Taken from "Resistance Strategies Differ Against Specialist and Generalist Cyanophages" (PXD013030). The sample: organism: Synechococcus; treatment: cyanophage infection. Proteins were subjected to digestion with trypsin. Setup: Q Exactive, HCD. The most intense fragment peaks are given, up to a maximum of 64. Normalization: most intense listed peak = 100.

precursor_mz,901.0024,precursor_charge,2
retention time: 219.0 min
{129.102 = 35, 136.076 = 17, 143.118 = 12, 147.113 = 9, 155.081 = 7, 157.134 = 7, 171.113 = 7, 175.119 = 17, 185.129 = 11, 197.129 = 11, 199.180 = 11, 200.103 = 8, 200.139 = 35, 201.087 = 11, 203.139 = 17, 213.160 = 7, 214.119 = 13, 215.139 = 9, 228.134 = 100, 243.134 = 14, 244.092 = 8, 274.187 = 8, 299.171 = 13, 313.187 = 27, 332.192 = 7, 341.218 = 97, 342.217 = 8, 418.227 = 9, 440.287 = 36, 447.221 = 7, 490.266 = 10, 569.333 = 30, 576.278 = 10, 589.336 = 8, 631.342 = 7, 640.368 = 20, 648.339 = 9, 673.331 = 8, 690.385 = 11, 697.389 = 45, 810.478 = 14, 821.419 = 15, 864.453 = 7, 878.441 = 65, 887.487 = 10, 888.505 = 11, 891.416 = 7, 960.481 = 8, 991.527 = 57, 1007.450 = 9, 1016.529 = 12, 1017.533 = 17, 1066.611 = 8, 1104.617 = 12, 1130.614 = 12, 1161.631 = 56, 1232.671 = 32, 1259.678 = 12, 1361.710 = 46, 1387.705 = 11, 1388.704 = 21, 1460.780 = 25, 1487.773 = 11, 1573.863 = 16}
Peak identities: 175.119 y1 +R, 274.187 y2 +V, 490.266 y4 +SE, 589.336 y5 +V, 690.385 y6 +T, 821.419 y7 +M, 878.441 y8 +G, 991.527 y9 +I, 1104.617 y10 +I, 1161.631 y11 +G, 1232.671 y12 +A, 1361.710 y13 +E, 1460.780 y14 +V, 1573.863 y15 +L, 228.134 b2 +[Carbamidomethyl]-VA, 341.218 b3 +L, 440.287 b4 +V, 569.333 b5 +E, 640.368 b6 +A, 697.389 b7 +G, 810.478 b8 +I, 129.102 a1, 200.139 a2, 143.118 GI-CO internal, 157.134 AL-CO internal, 171.113 GI internal, 185.129 AL internal, 201.087 EA internal, 213.160 LV internal
Peptide call: [Carbamidomethyl]-VALVEAGIIGMTVSEVR (0.75) or anything else (0.25)
Neutral mass: 1799.990 Da